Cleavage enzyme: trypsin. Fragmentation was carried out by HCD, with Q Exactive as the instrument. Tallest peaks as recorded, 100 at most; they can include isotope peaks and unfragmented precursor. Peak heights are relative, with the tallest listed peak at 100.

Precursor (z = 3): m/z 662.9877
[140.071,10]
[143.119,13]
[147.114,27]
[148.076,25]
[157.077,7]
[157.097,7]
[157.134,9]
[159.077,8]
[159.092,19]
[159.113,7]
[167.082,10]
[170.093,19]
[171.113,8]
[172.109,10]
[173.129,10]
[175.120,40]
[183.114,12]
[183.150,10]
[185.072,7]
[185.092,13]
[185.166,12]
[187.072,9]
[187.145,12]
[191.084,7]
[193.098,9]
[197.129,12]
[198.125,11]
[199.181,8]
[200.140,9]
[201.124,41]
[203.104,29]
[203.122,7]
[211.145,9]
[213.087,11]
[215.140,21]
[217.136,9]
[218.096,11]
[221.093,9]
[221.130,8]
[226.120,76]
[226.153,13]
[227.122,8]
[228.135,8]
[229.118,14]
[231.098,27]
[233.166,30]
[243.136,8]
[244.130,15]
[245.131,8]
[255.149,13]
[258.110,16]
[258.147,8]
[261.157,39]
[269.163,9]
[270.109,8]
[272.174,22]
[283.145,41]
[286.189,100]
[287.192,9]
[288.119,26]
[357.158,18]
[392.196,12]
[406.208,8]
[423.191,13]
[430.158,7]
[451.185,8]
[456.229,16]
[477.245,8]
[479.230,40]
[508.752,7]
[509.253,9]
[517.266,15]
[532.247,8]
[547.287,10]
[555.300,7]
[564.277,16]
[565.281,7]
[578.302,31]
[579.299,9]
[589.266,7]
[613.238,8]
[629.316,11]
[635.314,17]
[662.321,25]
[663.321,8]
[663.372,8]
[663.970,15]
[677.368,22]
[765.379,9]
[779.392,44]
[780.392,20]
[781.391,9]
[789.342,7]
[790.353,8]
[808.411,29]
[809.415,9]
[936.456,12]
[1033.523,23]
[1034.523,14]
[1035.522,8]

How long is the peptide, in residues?
Number of residues: 18.

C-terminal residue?
It is lysine (K).

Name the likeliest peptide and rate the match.
TEGYVGAEFPQMVVSMNK [0.99]

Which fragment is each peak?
{"147.114": "y1", "261.157": "y2", "392.196": "y3", "479.230": "y4", "578.302": "y5", "677.368": "y6", "808.411": "y7", "1033.523": "y9", "517.266": "y9 2+", "231.098": "b2", "288.119": "b3", "451.185": "b4", "244.130": "y2-NH3", "508.752": "y9-NH3 2+", "213.087": "b2-H2O", "270.109": "b3-H2O", "532.247": "b5-H2O", "589.266": "b6-H2O", "789.342": "b8-H2O", "203.104": "a2", "423.191": "a4", "228.135": "int(VGA)", "258.110": "int(GAE)", "357.158": "int(PQM)", "456.229": "int(PQMV)", "555.300": "int(PQMVV)", "509.253": "y9-NH3 2+ 13C", "809.415": "y7 13C", "1034.523": "y9 13C", "1035.522": "y9 13C2"}

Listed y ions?
y1, y2, y3, y4, y5, y6, y7 and y9.

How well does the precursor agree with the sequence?
Calc. m/z 662.9815, error +9.3 ppm.